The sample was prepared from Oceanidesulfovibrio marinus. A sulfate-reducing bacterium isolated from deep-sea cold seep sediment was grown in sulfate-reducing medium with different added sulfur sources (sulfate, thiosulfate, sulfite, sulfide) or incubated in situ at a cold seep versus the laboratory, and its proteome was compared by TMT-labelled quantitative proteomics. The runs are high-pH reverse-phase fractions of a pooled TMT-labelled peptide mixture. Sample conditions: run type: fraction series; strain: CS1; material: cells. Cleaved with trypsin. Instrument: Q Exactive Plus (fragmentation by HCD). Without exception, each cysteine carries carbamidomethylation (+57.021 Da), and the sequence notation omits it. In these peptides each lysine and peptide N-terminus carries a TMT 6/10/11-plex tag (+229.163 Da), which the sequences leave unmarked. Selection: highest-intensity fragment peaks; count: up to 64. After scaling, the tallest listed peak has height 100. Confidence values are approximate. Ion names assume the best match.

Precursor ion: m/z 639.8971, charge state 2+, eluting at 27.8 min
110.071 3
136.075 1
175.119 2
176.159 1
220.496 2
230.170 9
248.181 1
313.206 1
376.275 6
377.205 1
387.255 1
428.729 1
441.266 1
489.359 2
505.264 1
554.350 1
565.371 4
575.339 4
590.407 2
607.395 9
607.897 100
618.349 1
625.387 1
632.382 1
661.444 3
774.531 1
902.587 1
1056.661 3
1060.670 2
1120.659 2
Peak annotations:
376.28: y1
489.36: y2
590.41: y3
661.44: y4
774.53: y5
902.59: y6
377.21: b1
505.26: b2
618.35: b3
441.27: b2-CH4SO
554.35: b3-CH4SO
625.39: b4-CH4SO
607.90: parent-CH4SO 2+
230.17: tag ion
Putative peptide: M[Oxidation]QIATLK (high)
Modified residues: oxidation on M1
Calculated mass: 1277.7783 Da
Precursor error: +1.1 ppm
Share of listed intensity explained: 78%
Backbone bonds with an ion: 6 of 6
Neutral mass: 1277.780 Da
Order not shown by the fragments: none